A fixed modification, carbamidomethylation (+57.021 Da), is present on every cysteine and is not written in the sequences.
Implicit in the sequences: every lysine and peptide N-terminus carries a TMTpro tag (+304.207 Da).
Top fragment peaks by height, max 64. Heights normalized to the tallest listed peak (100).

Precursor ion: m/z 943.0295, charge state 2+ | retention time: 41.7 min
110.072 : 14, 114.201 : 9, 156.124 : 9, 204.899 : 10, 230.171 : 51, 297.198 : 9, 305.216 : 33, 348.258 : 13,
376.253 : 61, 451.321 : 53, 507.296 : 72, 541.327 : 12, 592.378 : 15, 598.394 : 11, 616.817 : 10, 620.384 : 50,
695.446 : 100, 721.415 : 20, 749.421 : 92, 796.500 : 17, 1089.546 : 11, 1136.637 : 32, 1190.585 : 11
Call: AMLEPENTPFK
ID confidence: 0.99
Could also be: none in contention
Elemental formula: C73[13C]14H139N15[15N]4O24S
Monoisotopic mass: 1884.0312 Da
Bond coverage: 8 of 10
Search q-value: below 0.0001
From protein: DmX-like protein 2 (Dmxl2, Q8BPN8)
Position in protein: 2588-2598
Assigned peaks:
305.216  cleaved tag
348.258  a1
376.253  b1
451.321  y1
507.296  b2
592.378  a3
598.394  y2
620.384  b3
695.446  y3
749.421  b4
796.500  y4
1089.546  b7
1136.637  y7
1190.585  b8

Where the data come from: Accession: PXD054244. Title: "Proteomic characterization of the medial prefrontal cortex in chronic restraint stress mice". The sample under study is from Mus musculus. The sample: material: medial prefrontal cortex. Cleavage enzyme: trypsin. Instrument | Orbitrap Fusion Lumos.